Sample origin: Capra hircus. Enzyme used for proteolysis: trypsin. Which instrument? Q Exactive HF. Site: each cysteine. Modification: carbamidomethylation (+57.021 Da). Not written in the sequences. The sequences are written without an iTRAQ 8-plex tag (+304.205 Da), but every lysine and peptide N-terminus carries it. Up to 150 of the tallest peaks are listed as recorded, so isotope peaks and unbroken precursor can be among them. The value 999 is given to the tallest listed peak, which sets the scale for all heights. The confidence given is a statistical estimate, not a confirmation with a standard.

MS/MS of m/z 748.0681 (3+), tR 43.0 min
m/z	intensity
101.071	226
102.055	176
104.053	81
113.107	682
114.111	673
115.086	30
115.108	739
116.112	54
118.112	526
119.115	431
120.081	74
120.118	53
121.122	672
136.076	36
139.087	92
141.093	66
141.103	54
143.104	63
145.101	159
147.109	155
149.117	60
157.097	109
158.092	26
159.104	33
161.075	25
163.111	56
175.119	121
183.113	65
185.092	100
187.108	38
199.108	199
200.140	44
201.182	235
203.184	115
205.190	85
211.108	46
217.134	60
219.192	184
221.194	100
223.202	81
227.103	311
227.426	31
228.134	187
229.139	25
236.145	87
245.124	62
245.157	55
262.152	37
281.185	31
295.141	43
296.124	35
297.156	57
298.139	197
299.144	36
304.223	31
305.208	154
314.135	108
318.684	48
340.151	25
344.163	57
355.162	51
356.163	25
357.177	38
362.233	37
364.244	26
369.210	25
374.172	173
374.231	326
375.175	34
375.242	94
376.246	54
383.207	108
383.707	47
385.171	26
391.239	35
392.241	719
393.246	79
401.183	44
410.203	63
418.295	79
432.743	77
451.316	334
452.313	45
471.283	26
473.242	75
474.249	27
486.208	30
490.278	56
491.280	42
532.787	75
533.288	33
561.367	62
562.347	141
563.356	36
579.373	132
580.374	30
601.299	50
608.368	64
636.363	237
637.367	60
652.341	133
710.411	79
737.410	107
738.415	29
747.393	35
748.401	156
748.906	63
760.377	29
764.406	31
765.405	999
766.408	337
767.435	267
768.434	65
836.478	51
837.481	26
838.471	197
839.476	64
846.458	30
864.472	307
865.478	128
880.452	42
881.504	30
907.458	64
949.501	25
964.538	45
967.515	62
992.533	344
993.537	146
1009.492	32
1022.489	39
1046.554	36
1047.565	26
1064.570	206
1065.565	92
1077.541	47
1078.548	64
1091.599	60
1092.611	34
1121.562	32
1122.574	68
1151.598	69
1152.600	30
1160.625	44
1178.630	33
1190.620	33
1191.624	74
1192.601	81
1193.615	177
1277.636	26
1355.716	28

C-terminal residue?
K, that is, lysine.

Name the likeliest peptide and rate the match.
SPFEVQVSPEAGMQK - 0.99

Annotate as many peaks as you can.
Q immonium at 101.071, E immonium at 102.055, M immonium at 104.053, tag reporter at 113.107, tag reporter at 114.111, tag reporter at 115.108, tag reporter at 116.112, tag reporter at 118.112, tag reporter at 119.115, tag reporter at 120.118, tag reporter at 121.122, internal SPE-H2O at 296.124, internal PEA at 298.139, internal PEA iso1 at 299.144, internal SPE at 314.135, internal PEAG at 355.162, internal PEAG iso1 at 356.163, internal EVQ at 357.177, a1+ at 364.244, internal PFE at 374.172, internal PFE iso1 at 375.175, internal SPEA at 385.171, b1+ at 392.241, b1+ iso1 at 393.246, y1+ at 451.316, b2-H2O+ at 471.283, y7++ at 532.787, y7++ iso1 at 533.288, y2-H2O+ at 561.367, y2-NH3+ at 562.347, y2-NH3+ iso1 at 563.356, y2+ at 579.373, y2+ iso1 at 580.374, internal PFEVQ at 601.299, a3+ at 608.368, b3+ at 636.363, b3+ iso1 at 637.367, y3+ at 710.411, a4+ at 737.410, a4+ iso1 at 738.415, b4+ at 765.405, b4+ iso1 at 766.408, y4+ at 767.435, y4+ iso1 at 768.434, a5+ at 836.478, a5+ iso1 at 837.481, y5+ at 838.471, y5+ iso1 at 839.476, b5-H2O+ at 846.458, b5+ at 864.472, b5+ iso1 at 865.478, y6-H2O+ at 949.501, a6+ at 964.538, y6+ at 967.515, b6+ at 992.533, b6+ iso1 at 993.537, y7-H2O+ at 1046.554, y7-H2O+ iso1 at 1047.565, y7+ at 1064.570, y7+ iso1 at 1065.565, b7+ at 1091.599, b7+ iso1 at 1092.611, y8+ at 1151.598, y8+ iso1 at 1152.600, b8-H2O+ at 1160.625, b8+ at 1178.630

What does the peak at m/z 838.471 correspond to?
Ion y5+ is the peak at m/z 838.471: the last 5 residues (AGMQK), charge 1+.

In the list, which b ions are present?
b1, b3, b4, b5, b6, b7 and b8.

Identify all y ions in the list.
y1, y2, y3, y4, y5, y6, y7 and y8.

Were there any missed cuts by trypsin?
No, none.